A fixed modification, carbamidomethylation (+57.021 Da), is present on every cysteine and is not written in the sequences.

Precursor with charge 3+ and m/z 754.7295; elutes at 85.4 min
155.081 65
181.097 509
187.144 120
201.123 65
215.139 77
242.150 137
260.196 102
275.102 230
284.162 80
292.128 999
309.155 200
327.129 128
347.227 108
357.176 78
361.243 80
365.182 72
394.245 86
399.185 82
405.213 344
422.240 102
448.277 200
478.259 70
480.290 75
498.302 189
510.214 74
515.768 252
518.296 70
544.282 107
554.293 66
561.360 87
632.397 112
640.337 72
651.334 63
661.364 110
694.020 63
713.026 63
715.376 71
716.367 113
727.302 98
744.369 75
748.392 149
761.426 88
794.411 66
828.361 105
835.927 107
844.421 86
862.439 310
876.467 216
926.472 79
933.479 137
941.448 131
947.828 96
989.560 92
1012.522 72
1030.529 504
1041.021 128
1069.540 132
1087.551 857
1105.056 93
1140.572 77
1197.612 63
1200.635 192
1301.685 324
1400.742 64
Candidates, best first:
* YQLLQDTVTLGPANSYHTLK: 0.99
PTMs: none
Molecular formula: C102H160N26O32
Theoretical neutral mass: 2261.1692 Da
Intensity explained: 57%
Measured neutral mass: 2261.167 Da
Residues the ladder does not order: Y1-Q2, Q5-V8, L19-K20
Ion assignments:
155.081	int GP
187.144	int TL-CO
201.123	int TV
215.139	int TL
242.150	int QL
260.196	y2
275.102	b2-NH3
292.128	b2
357.176	int LQD
361.243	y3
405.213	b3
480.290	y4-H2O
498.302	y4
515.768	y9^2
518.296	b4
544.282	y10^2
661.364	y5
748.392	y6
844.421	b7-H2O
933.479	y8
1012.522	y9-H2O
1030.529	y9
1069.540	y10-H2O
1087.551	y10
1200.635	y11
1301.685	y12
1400.742	b13

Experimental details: In terms of species, the sample is from Salmo salar. Sample details: material: blood plasma. Cleaved with trypsin. Measured on Q Exactive.